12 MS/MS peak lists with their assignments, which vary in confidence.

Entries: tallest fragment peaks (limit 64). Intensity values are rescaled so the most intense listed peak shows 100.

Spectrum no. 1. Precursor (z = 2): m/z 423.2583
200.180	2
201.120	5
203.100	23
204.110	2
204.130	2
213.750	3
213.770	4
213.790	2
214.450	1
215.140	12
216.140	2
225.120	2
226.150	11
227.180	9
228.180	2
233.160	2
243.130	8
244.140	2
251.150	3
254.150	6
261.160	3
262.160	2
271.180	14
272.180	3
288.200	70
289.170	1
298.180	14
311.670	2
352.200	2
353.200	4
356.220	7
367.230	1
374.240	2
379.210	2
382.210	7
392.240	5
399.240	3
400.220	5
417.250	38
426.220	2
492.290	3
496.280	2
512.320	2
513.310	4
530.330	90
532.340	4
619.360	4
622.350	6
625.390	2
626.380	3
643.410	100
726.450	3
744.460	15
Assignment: TTLLELR [99%]
Error: +0.3 ppm; Cleavages seen: 5 of 6; Source protein: Keratin, type I cytoskeletal 18 (Krt18, Q5BJY9); Residues: 287-293; Neutral mass: 844.502 Da; Termini: one end was not made by the enzyme
Labelled peaks: 203.100 is b2; 215.140 is internal TL; 271.180 is y2-NH3; 288.200 is y2; 298.180 is b3-H2O; 399.240 is y3-H2O; 400.220 is y3-NH3; 417.250 is y3; 512.320 is y4-H2O; 513.310 is y4-NH3; 530.330 is y4; 626.380 is y5-NH3; 643.410 is y5; 726.450 is y6-H2O; 744.460 is y6

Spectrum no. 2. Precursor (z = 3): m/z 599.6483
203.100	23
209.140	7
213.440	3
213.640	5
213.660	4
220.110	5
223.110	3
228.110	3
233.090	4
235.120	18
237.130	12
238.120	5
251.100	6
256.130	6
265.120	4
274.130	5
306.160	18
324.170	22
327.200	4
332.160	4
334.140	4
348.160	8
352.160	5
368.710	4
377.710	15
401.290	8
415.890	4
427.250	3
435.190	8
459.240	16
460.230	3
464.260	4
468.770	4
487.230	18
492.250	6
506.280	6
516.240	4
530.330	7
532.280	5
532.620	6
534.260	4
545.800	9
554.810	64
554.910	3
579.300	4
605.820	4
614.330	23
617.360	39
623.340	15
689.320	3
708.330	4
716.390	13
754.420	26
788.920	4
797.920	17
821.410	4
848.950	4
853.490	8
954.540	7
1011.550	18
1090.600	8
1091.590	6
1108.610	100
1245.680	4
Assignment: TTYSVHPGTVHSELIR [99%]
Error: +0.8 ppm; Cleavages seen: 11 of 15; Neutral mass: 1795.923 Da; Termini: one end was not made by the enzyme
Labelled peaks: 203.100 is b2; 235.120 is internal HP; 238.120 is internal PGT-H2O; 256.130 is internal PGT; 265.120 is internal TY; 348.160 is b3-H2O; 368.710 is y6-H2O^2+; 377.710 is y6^2+; 401.290 is y3; 427.250 is y7^2+; 435.190 is b4-H2O; 468.770 is y8-H2O^2+; 487.230 is internal YSVH; 506.280 is y9^2+; 530.330 is y4; 532.280 is y14^3+; 534.260 is b5-H2O; 545.800 is y10-H2O^2+; 554.810 is y10^2+; 614.330 is y11-H2O^2+; 617.360 is y5; 623.340 is y11^2+; 689.320 is b6; 716.390 is y13^2+; 754.420 is y6; 788.920 is y14-H2O^2+; 797.920 is y14^2+; 853.490 is y7; 954.540 is y8; 1011.550 is y9; 1090.600 is y10-H2O; 1091.590 is y10-NH3; 1108.610 is y10; 1245.680 is y11

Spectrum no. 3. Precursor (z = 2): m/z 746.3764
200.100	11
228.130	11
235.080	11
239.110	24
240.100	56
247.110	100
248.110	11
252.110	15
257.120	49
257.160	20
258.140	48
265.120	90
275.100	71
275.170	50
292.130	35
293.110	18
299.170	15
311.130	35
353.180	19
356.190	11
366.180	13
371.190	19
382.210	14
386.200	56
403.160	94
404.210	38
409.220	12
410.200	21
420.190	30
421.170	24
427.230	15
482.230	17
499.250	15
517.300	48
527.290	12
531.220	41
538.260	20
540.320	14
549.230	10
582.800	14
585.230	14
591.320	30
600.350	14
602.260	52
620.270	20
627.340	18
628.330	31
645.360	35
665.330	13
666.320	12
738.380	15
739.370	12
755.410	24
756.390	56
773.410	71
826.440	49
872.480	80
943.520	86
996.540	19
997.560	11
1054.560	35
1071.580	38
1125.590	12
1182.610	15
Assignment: EYQQAVQQLEQK [99%]
Error: +1.2 ppm; Cleavages seen: 9 of 11; Source protein: Nucleobindin-2 (Nucb2, Q9JI85); Residues: 388-399; Neutral mass: 1490.738 Da; Termini: one end was not made by the enzyme
Labelled peaks: 257.160 is y2-H2O; 258.140 is y2-NH3; 265.120 is a2; 275.100 is b2-H2O; 275.170 is y2; 292.130 is internal YQ; 293.110 is b2; 299.170 is internal QAV; 353.180 is internal QLE-H2O; 356.190 is internal VQQ; 371.190 is internal QLE; 386.200 is y3-H2O; 403.160 is b3-H2O; 404.210 is y3; 420.190 is internal YQQ; 421.170 is b3; 427.230 is internal QQAV; 499.250 is internal QQLE; 517.300 is y4; 527.290 is y9-H2O^2+; 531.220 is b4-H2O; 549.230 is b4; 591.320 is y10-H2O^2+; 602.260 is b5-H2O; 620.270 is b5; 627.340 is y5-H2O; 628.330 is y5-NH3; 645.360 is y5; 755.410 is y6-H2O; 756.390 is y6-NH3; 773.410 is y6; 872.480 is y7; 943.520 is y8; 1054.560 is y9-NH3; 1071.580 is y9; 1182.610 is y10-NH3

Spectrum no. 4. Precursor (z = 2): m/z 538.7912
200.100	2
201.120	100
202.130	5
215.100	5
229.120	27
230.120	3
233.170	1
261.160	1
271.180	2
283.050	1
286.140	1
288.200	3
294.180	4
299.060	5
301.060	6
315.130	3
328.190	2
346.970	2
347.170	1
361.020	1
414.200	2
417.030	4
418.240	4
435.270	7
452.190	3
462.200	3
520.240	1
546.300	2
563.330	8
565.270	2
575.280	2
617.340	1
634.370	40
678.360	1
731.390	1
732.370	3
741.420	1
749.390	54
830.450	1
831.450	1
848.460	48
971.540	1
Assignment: DIVDAQFLR [99%]
Error: +1.5 ppm; Cleavages seen: 6 of 8; Neutral mass: 1075.568 Da; Termini: one end was not made by the enzyme
Labelled peaks: 201.120 is a2; 229.120 is b2; 261.160 is internal FL; 271.180 is y2-NH3; 286.140 is internal VDA; 288.200 is y2; 315.130 is internal DAQ; 328.190 is b3; 347.170 is internal AQF; 414.200 is internal VDAQ; 418.240 is y3-NH3; 435.270 is y3; 462.200 is internal DAQF; 546.300 is y4-NH3; 563.330 is y4; 617.340 is y5-NH3; 634.370 is y5; 731.390 is y6-H2O; 732.370 is y6-NH3; 749.390 is y6; 830.450 is y7-H2O; 831.450 is y7-NH3; 848.460 is y7

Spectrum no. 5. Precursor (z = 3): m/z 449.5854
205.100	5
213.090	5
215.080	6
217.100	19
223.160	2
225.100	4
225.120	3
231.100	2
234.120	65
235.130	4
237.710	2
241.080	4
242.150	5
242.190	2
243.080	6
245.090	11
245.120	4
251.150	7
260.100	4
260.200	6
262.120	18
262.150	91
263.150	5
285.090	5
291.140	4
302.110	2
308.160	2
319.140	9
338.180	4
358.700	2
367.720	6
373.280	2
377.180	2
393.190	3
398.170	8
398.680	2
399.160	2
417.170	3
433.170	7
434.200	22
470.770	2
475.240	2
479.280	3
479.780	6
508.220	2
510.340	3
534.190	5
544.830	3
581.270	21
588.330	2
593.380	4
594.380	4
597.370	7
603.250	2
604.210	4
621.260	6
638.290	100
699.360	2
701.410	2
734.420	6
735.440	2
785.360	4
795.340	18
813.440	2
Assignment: EELQLHSHLLK [75%]
Neutral mass: 1345.734 Da
Labelled peaks: 231.100 is a2; 241.080 is b2-H2O; 260.200 is y2; 367.720 is y6^2+; 373.280 is y3; 479.280 is y8-H2O^2+; 479.780 is y8-NH3^2+; 510.340 is y4; 544.830 is y9^2+; 597.370 is y5; 734.420 is y6

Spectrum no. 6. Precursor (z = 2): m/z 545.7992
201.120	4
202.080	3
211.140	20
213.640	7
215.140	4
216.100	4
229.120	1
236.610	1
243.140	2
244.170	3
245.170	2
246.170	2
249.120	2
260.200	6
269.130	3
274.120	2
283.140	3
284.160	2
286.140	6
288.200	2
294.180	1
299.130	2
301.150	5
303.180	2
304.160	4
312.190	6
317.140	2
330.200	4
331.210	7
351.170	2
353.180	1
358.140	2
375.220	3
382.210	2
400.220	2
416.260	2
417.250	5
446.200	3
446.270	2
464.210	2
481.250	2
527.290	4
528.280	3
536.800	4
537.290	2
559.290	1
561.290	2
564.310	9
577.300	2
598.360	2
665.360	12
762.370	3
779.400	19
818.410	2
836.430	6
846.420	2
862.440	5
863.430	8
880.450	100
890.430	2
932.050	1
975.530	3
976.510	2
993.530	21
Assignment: PITNTFLER [99%]
Error: +1.8 ppm; Cleavages seen: 7 of 8; Source protein: Amine oxidase [flavin-containing] B (Maob, P19643); Residues: 476-484; Neutral mass: 1089.584 Da
Labelled peaks: 211.140 is b2; 215.140 is internal IT; 249.120 is internal TF; 294.180 is b3-H2O; 304.160 is y2; 312.190 is b3; 400.220 is y3-NH3; 417.250 is y3; 464.210 is internal TNTF; 537.290 is parent-NH3^2+; 564.310 is y4; 665.360 is y5; 762.370 is y6-NH3; 779.400 is y6; 862.440 is y7-H2O; 863.430 is y7-NH3; 880.450 is y7; 975.530 is y8-H2O; 976.510 is y8-NH3; 993.530 is y8

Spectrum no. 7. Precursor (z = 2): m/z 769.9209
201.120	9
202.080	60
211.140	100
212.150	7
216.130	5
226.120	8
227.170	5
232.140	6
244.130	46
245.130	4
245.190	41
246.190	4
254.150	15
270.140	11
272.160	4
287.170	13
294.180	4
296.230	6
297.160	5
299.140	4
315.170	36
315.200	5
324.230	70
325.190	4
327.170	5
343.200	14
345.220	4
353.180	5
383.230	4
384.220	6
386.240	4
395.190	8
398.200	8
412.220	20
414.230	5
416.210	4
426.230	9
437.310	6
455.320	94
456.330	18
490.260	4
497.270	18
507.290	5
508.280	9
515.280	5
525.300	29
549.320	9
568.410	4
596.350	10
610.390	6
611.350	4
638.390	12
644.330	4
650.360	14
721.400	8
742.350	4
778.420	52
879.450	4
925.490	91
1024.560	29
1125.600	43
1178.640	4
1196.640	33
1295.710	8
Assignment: SGVVATVFGATGFLGR [99%]
Error: +1.3 ppm; Cleavages seen: 11 of 15; Source protein: NADH dehydrogenase [ubiquinone] 1 alpha subcomplex subunit 9, mitochondrial (Ndufa9, Q5BK63); Residues: 52-67; Neutral mass: 1537.827 Da; Termini: one end was not made by the enzyme
Labelled peaks: 216.130 is a3; 226.120 is b3-H2O; 232.140 is y2; 244.130 is b3; 254.150 is internal VAT-H2O; 272.160 is internal VAT; 315.200 is a4; 325.190 is b4-H2O; 343.200 is b4; 345.220 is y3; 386.240 is a5; 414.230 is b5; 497.270 is b6-H2O; 515.280 is b6; 549.320 is y5; 596.350 is b7-H2O; 650.360 is y6; 721.400 is y7; 778.420 is y8; 925.490 is y9; 1024.560 is y10; 1125.600 is y11; 1178.640 is y12-H2O; 1196.640 is y12; 1295.710 is y13

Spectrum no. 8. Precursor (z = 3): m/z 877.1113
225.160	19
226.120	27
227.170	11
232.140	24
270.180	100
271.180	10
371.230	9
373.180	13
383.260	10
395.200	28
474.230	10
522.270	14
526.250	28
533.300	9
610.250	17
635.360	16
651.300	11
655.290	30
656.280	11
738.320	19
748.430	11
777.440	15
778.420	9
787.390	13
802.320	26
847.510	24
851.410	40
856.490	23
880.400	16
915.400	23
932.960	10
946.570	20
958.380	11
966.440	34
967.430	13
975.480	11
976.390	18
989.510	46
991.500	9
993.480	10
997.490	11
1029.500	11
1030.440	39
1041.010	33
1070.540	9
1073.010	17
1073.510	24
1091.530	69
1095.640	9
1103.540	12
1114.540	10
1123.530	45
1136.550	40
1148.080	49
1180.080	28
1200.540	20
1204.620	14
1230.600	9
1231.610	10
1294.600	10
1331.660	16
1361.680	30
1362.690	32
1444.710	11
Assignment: GVILTSERPGIFSAGLDLM[Oxidation]EMYGR with an M+1 precursor [98%]
Cleavages seen: 13 of 23; Source protein: Enoyl-CoA delta isomerase 1, mitochondrial (Eci1, P23965); Residues: 80-103; Neutral mass: 2628.312 Da (M+1 peak)
Labelled peaks: 232.140 is y2; 270.180 is b3; 383.260 is b4; 395.200 is y3; 474.230 is internal TSER; 526.250 is y4; 655.290 is y5; 738.320 is y6-CH4SO; 802.320 is y6; 851.410 is y7-CH4SO; 856.490 is b8; 915.400 is y7; 966.440 is y8-CH4SO; 997.490 is y18-CH4SO^2+; 1029.500 is y18^2+; 1030.440 is y8; 1041.010 is y19-CH4SO^2+; 1073.010 is y19^2+; 1073.510 is y19^2+ iso1; 1091.530 is y20-CH4SO^2+; 1114.540 is y20-H2O^2+; 1123.530 is y20^2+; 1148.080 is y21-CH4SO^2+; 1180.080 is y21^2+; 1200.540 is y10

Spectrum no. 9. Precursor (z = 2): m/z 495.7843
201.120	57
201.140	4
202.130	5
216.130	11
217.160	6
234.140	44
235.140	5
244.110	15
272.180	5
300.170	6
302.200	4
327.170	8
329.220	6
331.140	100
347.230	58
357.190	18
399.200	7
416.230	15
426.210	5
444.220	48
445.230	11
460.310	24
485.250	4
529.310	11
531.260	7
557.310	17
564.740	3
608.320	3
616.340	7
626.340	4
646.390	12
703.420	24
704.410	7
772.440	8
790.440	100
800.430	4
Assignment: SLSGWILSK [99%]
Error: -0.5 ppm; Cleavages seen: 5 of 8; Source protein: Calnexin (Canx, P35565); Residues: 80-88; Neutral mass: 989.554 Da; Termini: one end was not made by the enzyme
Labelled peaks: 201.120 is b2; 216.130 is y2-H2O; 300.170 is internal WI; 327.170 is b4-H2O; 329.220 is y3-H2O; 331.140 is internal SGW; 347.230 is y3; 357.190 is internal GWI; 444.220 is internal LSGW; 460.310 is y4; 531.260 is b5; 626.340 is b6-H2O; 646.390 is y5; 703.420 is y6; 772.440 is y7-H2O; 790.440 is y7

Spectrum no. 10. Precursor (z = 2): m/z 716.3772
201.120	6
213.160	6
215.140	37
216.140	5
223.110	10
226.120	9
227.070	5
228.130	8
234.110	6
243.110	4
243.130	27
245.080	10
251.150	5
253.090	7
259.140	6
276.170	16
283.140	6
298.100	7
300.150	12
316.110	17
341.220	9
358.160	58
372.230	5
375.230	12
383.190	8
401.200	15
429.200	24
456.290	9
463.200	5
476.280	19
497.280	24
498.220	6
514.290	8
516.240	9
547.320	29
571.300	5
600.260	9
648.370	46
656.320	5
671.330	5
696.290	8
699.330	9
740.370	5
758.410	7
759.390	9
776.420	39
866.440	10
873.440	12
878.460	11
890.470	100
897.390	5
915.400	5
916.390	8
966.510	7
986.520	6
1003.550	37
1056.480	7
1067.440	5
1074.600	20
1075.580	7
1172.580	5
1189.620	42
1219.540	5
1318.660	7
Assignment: LEDALNQTATVTR [99%]
Error: +2.3 ppm; Cleavages seen: 11 of 12; Source protein: MICOS complex subunit Mic60 (Immt, Q3KR86); Residues: 176-188; Neutral mass: 1430.740 Da; Termini: one end was not made by the enzyme
Labelled peaks: 215.140 is a2; 243.110 is internal NQ; 243.130 is b2; 259.140 is y2-NH3; 276.170 is y2; 358.160 is b3; 375.230 is y3; 401.200 is a4; 429.200 is b4; 476.280 is y4; 547.320 is y5; 648.370 is y6; 656.320 is b6; 758.410 is y7-H2O; 759.390 is y7-NH3; 776.420 is y7; 873.440 is y8-NH3; 890.470 is y8; 986.520 is y9-NH3; 1003.550 is y9; 1074.600 is y10; 1172.580 is y11-NH3; 1189.620 is y11; 1318.660 is y12

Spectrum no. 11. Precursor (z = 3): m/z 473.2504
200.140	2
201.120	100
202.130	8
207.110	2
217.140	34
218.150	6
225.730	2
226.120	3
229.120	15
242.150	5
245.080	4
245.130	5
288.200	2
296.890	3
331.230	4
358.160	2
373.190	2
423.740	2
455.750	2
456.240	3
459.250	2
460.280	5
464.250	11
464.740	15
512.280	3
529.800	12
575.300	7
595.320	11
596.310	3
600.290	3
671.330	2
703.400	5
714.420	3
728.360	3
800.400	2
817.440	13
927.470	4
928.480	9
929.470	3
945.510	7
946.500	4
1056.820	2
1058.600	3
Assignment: DLMIQNKDELAK [99%]
Error: +0.8 ppm; Cleavages seen: 9 of 11; Source protein: Succinate-semialdehyde dehydrogenase, mitochondrial (Aldh5a1, P51650); Residues: 117-128; Neutral mass: 1416.729 Da; Termini: one end was not made by the enzyme
Labelled peaks: 200.140 is y2-H2O; 201.120 is a2; 218.150 is y2; 229.120 is b2; 242.150 is internal IQ; 245.080 is internal DE; 331.230 is y3; 373.190 is internal MIQ; 460.280 is y4; 464.250 is y8-H2O^2+; 464.740 is y8-NH3^2+; 529.800 is y9^2+; 575.300 is y5; 595.320 is y10^2+; 703.400 is y6; 800.400 is y7-NH3; 817.440 is y7; 928.480 is y8-NH3; 945.510 is y8; 1058.600 is y9

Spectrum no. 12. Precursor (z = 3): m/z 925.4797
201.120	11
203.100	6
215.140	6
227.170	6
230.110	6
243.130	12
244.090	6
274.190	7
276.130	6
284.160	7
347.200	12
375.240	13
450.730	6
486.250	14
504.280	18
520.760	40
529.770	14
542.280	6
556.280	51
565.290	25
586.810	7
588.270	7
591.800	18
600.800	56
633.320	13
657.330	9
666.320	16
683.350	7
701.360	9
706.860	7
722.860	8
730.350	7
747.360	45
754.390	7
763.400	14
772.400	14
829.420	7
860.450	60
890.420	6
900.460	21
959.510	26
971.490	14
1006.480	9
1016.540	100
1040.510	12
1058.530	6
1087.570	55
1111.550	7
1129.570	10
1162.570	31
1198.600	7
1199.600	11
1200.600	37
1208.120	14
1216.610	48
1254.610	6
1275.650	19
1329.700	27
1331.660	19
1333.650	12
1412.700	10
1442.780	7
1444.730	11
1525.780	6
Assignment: TTFHTLAGAASAAMLLEAGVLNEETVR with an M+1 precursor [99%]
Cleavages seen: 22 of 26; Source protein: Epiplakin 1 (Eppk1, A0A8I6AHY5); Residues: 240-266; Neutral mass: 2773.417 Da (M+1 peak)
Labelled peaks: 203.100 is b2; 215.140 is internal TL; 274.190 is y2; 375.240 is y3; 450.730 is b9^2+; 486.250 is b10^2+; 504.280 is y4; 520.760 is b11-H2O^2+; 529.770 is b11^2+; 556.280 is b12-H2O^2+; 565.290 is b12^2+; 588.270 is b5; 591.800 is b13-H2O^2+; 600.800 is b13^2+; 633.320 is y5; 657.330 is b14-H2O^2+; 666.320 is b14^2+; 683.350 is b6-H2O; 701.360 is b6; 722.860 is b15^2+; 730.350 is y6-NH3; 747.360 is y6; 754.390 is b7-H2O; 772.400 is b7; 829.420 is b8; 860.450 is y7; 900.460 is b9; 959.510 is y8; 971.490 is b10; 1016.540 is y9; 1040.510 is b11-H2O; 1058.530 is b11; 1087.570 is y10; 1111.550 is b12-H2O; 1129.570 is b12; 1198.600 is y11-H2O; 1199.600 is y11-NH3; 1200.600 is b13; 1216.610 is y11; 1329.700 is y12; 1331.660 is b14; 1442.780 is y13; 1444.730 is b15

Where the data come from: Sample organism: Rattus norvegicus. Digestion was done with trypsin. Spectra from Q Exactive HF-X.